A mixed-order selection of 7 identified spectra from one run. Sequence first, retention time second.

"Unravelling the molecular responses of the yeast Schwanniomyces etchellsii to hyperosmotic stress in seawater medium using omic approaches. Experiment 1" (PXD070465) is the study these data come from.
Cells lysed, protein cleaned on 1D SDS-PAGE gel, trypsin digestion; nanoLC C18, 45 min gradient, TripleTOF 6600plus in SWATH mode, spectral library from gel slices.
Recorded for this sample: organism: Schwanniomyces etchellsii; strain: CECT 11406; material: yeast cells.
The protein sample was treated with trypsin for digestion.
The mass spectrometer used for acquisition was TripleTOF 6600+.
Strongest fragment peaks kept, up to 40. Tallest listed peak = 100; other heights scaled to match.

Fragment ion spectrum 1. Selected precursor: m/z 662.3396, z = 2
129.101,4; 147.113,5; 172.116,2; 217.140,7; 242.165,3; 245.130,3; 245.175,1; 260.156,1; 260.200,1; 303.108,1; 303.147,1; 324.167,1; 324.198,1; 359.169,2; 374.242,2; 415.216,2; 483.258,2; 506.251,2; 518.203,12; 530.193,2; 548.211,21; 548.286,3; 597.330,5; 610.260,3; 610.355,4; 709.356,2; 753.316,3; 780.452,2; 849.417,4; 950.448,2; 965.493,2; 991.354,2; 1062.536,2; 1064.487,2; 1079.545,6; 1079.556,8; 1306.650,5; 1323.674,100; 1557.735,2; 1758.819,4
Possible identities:
1) MLNGENKYNIK - confident, 99%
Peak assignments: y1 147.113 | y2 260.200 | y3 374.242 | y8 965.493 | y8++ 483.258 | y9 1079.545 | b2 245.130 | b3 359.169 | b8 950.448 | b9 1064.487 | y9-NH3 1062.536 | a2 217.140 | parent 1323.674
RT (min): 9.8

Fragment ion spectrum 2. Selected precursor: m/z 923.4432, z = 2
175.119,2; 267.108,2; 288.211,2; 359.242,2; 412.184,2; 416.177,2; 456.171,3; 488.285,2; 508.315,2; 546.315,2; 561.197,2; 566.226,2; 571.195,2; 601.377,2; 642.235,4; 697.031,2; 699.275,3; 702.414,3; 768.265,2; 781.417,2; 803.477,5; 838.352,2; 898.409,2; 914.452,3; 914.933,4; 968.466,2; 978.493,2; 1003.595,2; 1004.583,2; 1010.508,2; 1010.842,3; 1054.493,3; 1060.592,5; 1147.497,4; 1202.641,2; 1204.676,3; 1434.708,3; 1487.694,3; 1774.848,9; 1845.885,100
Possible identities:
1) APGADDDGSGTVTTLEALR - confident, 99%
Peak assignments: y1 175.119 | y3 359.242 | y4 488.285 | y5 601.377 | y6 702.414 | y7 803.477 | y9 1003.595 | y10 1060.592 | y12 1204.676 | y14 1434.708 | y18 1774.848 | b5 412.184 | b7 642.235 | parent-H2O++ 914.452 | parent-NH3++ 914.933 | parent 1845.885 | internal PGADD 456.171
RT (min): 22.3

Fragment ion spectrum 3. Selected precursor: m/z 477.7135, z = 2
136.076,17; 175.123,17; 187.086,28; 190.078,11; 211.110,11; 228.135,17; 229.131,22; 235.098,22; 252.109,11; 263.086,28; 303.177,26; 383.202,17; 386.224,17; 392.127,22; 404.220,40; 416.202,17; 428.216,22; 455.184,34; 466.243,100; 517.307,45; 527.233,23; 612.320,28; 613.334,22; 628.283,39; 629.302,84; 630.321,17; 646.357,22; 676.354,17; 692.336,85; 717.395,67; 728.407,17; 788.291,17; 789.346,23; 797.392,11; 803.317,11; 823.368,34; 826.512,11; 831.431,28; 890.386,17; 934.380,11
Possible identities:
1) MMEIM(+15.99)QR - probable, 95%
Peak assignments: y2 303.177 | y5 692.336 | y6 823.368 | b2 263.086 | b3 392.127
RT (min): 10.2

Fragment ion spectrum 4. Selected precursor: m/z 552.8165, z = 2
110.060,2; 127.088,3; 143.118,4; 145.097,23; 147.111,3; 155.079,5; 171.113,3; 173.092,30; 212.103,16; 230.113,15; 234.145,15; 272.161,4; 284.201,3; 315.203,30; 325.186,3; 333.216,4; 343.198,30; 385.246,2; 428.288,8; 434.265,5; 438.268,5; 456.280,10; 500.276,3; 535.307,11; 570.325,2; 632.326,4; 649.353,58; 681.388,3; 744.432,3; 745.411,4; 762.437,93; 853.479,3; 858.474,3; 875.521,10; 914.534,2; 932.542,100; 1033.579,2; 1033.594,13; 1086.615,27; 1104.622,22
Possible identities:
1) ATGLINTTVSK - confident, 99%
Peak assignments: y1 147.111 | y2 234.145 | y3 333.216 | y4 434.265 | y5 535.307 | y6 649.353 | y6++ 325.186 | y7 762.437 | y8 875.521 | y8++ 438.268 | y9 932.542 | y10 1033.594 | b2 173.092 | b3 230.113 | b4 343.198 | b5 456.280 | b6 570.325 | y3-H2O 315.203 | y6-NH3 632.326 | y7-H2O 744.432 | y7-NH3 745.411 | y9-H2O 914.534 | b2-H2O 155.079 | b3-H2O 212.103 | b9-H2O 853.479 | a2 145.097 | a5 428.288 | parent 1104.622 | internal GL-CO 143.118 | internal GL 171.113 | internal TGL 272.161 | internal TGLI 385.246
RT (min): 13.1

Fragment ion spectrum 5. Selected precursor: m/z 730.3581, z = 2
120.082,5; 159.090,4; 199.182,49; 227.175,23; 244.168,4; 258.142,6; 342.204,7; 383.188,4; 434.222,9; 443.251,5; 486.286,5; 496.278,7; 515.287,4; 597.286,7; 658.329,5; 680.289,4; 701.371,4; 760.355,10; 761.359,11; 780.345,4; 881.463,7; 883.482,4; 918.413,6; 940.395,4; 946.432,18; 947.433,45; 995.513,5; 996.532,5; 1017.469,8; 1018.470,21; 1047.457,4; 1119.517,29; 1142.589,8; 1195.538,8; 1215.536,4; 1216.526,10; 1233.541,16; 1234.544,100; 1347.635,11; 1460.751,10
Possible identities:
1) LIDTAWYYGTEK - confident, 99%
Peak assignments: y4 434.222 | y5 597.286 | y6 760.355 | y7 946.432 | y8 1017.469 | y10 1233.541 | b2 227.175 | b3 342.204 | b4 443.251 | y2-H2O 258.142 | y10-H2O 1215.536 | y10-NH3 1216.526 | b5-H2O 496.278 | a2 199.182 | imm(W) 159.090
RT (min): 23.6

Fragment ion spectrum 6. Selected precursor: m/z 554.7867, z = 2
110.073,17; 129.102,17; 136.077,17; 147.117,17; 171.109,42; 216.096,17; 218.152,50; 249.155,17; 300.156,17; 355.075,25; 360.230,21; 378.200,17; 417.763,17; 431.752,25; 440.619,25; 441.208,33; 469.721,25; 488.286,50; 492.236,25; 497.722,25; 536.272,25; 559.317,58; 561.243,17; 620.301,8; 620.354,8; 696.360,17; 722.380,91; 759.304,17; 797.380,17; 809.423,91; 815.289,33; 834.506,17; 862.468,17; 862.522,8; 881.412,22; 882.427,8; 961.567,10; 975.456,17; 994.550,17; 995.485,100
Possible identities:
1) LGESYAQAAAK - confident, 99%
Peak assignments: y1 147.117 | y2 218.152 | y4 360.230 | y5 488.286 | y6 559.317 | y7 722.380 | y8 809.423 | y10 995.485 | b3 300.156 | y1-H2O 129.102 | imm(Y) 136.077
RT (min): 9.2

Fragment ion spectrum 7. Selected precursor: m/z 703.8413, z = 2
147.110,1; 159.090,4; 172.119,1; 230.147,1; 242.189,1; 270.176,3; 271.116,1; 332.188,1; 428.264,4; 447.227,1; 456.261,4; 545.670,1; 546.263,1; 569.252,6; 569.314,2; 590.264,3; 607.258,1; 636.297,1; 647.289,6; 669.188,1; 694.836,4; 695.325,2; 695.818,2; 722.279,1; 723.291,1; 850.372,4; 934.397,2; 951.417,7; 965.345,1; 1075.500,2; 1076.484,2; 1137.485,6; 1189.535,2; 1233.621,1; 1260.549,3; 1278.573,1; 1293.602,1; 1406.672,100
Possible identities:
1) IGVWTKDC(+57.02)DNAK - confident, 99%
Peak assignments: y1 147.110 | y3 332.188 | y4 447.227 | y5 607.258 | y6 722.279 | y7 850.372 | y8 951.417 | y9 1137.485 | y9++ 569.252 | y11 1293.602 | y11++ 647.289 | b4 456.261 | b9 1075.500 | b10 1189.535 | b11 1260.549 | y8-NH3 934.397 | a3 242.189 | a4 428.264 | parent-H2O++ 694.836 | parent-NH3++ 695.325 | parent 1406.672 | imm(W) 159.090
RT (min): 10.9